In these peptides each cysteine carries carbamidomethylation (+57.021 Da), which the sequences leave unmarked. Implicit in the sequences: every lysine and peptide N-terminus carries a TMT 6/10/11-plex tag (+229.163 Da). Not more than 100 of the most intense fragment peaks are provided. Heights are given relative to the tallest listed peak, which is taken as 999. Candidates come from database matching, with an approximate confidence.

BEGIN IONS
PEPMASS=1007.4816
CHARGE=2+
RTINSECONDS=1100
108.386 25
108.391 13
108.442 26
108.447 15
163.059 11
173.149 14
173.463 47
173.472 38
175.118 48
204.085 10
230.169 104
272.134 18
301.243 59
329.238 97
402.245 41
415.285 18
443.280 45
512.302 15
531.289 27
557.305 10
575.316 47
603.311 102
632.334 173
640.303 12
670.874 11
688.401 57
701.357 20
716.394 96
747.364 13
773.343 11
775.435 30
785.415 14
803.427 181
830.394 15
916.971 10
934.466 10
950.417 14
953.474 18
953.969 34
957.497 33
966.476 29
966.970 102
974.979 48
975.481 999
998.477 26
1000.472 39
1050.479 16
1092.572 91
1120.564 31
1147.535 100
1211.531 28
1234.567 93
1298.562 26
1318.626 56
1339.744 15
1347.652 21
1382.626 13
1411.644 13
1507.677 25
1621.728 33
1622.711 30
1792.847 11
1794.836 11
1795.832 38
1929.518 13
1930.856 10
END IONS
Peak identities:
y1+ +R	175.118
y3+ +LN	402.245
y4+ +E	531.289
y5+ +T	632.334
y6+ +D	747.364
y10+	1211.531
y11+ +S	1298.562
y12+ +I	1411.644
b1+ +V	329.238
b2+ +N	443.280
b3+ +C	603.311
b4+ +I	716.394
b5+ +S	803.427
b7+ +PG	957.497
b8+ +Y	1120.564
b10+ +M[Oxidation]D	1382.626
y2-NH3+	272.134
y7-CH4SO+	830.394
y9-CH4SO+	1050.479
y10-CH4SO+	1147.535
y11-CH4SO+	1234.567
y12-CH4SO+	1347.652
y13-CH4SO+	1507.677
y14-CH4SO+	1621.728
b5-H2O+	785.415
b10-CH4SO+	1318.626
a1+	301.243
a2+	415.285
a3+	575.316
a4+	688.401
a5+	775.435
a8+	1092.572
p-CH4SO++	975.481
p-H2O++	998.477
intact tag	230.169
Peptide call: VNCISPGYM[Oxidation]DTELNR
Posterior probability: 99%
Modifications: oxidation on M9; Chemical formula: C81[13C]4H137N22[15N]O29S2; Calculated monoisotopic mass: 2012.9499 Da; Explained intensity: 80%; Source protein: Uncharacterized protein (CTHT_0044120, G0S908); Location: 265-279; Observed mass: 2012.949 Da

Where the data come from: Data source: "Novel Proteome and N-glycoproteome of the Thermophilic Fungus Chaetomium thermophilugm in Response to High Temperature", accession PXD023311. Sample: Thermochaetoides thermophila. Sample details: strain: CGMCC 3.17990; material: mycelium; medium: CCM medium; time: 3 days growth; temperature: 30, 50 and 55 °C mixed in one TMT set; fraction: 18. The peptides come from proteins digested with trypsin. Fragment spectra were generated by HCD and measured on Q Exactive Plus.